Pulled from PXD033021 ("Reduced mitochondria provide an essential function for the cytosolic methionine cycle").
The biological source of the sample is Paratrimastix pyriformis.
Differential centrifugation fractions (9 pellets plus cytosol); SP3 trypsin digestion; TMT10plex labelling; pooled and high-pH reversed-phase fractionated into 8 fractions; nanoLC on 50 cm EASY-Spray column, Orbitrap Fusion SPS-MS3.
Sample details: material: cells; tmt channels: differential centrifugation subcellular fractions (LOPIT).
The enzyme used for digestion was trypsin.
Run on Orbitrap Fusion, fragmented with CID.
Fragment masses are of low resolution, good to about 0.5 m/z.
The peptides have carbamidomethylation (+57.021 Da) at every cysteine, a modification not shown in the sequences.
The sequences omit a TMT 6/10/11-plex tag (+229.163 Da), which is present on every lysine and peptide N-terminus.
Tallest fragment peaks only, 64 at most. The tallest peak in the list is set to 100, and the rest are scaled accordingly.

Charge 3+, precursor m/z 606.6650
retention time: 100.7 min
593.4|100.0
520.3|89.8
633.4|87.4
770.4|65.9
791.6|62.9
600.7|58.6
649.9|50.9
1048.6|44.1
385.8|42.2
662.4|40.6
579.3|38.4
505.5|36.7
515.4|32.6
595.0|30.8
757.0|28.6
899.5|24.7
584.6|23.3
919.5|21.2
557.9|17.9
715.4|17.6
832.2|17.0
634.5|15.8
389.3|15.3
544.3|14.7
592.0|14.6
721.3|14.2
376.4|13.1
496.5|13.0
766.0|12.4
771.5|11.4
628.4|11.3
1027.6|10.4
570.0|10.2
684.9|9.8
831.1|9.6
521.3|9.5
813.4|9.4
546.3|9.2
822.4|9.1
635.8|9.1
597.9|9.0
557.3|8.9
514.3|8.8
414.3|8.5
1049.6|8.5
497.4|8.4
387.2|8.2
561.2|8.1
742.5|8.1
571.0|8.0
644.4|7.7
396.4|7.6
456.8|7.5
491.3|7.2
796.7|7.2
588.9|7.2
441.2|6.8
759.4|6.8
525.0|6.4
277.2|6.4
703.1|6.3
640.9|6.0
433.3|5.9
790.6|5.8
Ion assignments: [(389.3, "y3"), (520.3, "y4"), (633.4, "y5"), (770.4, "y6"), (385.8, "y6++"), (899.5, "y7"), (1027.6, "y8"), (514.3, "y8++"), (579.3, "y9++"), (703.1, "y11++"), (759.4, "y12++"), (414.3, "b2"), (515.4, "b3"), (662.4, "b4"), (791.6, "b5"), (919.5, "b6"), (1048.6, "b7"), (525.0, "b7++"), (593.4, "b8++"), (649.9, "b9++"), (715.4, "b10++"), (766.0, "b11++"), (822.4, "b12++"), (441.2, "y7-H2O++"), (570.0, "y9-H2O++"), (644.4, "b4-H2O"), (584.6, "b8-H2O++"), (640.9, "b9-H2O++"), (757.0, "b11-H2O++"), (813.4, "b12-H2O++"), (600.7, "precursor-H2O+++"), (521.3, "y4 13C"), (771.5, "y6 13C"), (1049.6, "b7 13C")]
Peptide call: ALTFEQEHLMTLR
How sure: 99%
Alternative assignments: -
Monoisotopic mass: 1816.9708 Da
Protein: Ribosomal protein L35 (PAPYR_811, A0ABQ8UV86)
Location: 94-106
Taxon: Paratrimastix pyriformis
Neutral mass: 1816.973 Da
Order taken from the database: none